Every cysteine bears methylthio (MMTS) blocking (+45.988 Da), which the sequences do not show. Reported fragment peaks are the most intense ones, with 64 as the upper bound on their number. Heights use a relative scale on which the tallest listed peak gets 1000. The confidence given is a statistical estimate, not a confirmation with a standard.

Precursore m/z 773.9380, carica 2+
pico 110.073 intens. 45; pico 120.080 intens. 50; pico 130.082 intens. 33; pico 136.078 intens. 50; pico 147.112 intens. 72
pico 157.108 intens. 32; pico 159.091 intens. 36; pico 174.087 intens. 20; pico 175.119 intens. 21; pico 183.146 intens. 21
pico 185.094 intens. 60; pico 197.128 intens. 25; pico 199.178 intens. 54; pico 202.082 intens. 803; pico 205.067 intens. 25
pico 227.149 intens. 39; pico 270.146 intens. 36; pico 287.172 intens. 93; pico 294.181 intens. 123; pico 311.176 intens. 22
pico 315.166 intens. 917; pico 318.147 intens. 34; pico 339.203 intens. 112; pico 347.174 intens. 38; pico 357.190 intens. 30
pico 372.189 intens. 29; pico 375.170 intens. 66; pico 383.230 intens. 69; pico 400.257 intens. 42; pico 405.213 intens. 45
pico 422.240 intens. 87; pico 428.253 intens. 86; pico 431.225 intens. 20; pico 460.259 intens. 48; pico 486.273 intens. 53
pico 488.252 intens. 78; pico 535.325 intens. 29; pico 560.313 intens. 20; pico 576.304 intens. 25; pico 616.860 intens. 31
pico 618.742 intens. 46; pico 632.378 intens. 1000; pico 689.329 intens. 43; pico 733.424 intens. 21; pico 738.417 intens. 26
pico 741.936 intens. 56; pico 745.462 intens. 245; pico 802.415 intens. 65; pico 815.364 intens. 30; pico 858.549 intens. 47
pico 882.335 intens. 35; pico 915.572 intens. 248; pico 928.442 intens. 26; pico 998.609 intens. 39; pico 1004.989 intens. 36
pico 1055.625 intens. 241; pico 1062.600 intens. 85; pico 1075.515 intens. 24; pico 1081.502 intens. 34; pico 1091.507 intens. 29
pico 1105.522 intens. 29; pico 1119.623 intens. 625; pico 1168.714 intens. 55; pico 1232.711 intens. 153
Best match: SNLIGM[Oxidation]GIIPLQFK
Probability: 0.99
Modifications: oxidation on M6
Precursor mass error: +1.7 ppm
Share of listed intensity explained: 83%
Bond coverage: 12 of 13
Source protein: Cytoplasmic aconitate hydratase (HPBE_LOCUS6365, A0A3P8ATS3)
Residues: 804-817
Measured neutral mass: 1545.861 Da
Fragment assignments: 120.08 -> imm. F; 147.11 -> y1; 174.09 -> a2; 202.08 -> b2; 287.17 -> a3; 294.18 -> y2; 315.17 -> b3; 318.15 -> internal-IGM[Oxidation]; 339.20 -> internal-PLQ; 375.17 -> internal-IGM[Oxidation]G; 400.26 -> a4; 405.21 -> y3-NH3; 422.24 -> y3; 428.25 -> b4; 486.27 -> internal-PLQF; 535.33 -> y4; 560.31 -> y10 2+; 616.86 -> y11 2+; 632.38 -> y5; 689.33 -> b7; 738.42 -> b8-CH4SO; 741.94 -> parent-CH4SO 2+; 745.46 -> y6; 802.42 -> b8; 858.55 -> y7; 915.57 -> y8; 998.61 -> y9-CH4SO; 1055.63 -> y10-CH4SO; 1062.60 -> y9; 1119.62 -> y10; 1168.71 -> y11-CH4SO; 1232.71 -> y11

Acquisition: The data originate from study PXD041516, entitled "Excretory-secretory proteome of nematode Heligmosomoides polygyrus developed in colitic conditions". Sample origin: Heligmosomoides polygyrus bakeri. Sample details: material: excretory-secretory products; time: L4 stage (6 days post infection). The digesting enzyme was trypsin. Instrument: LTQ Orbitrap Elite.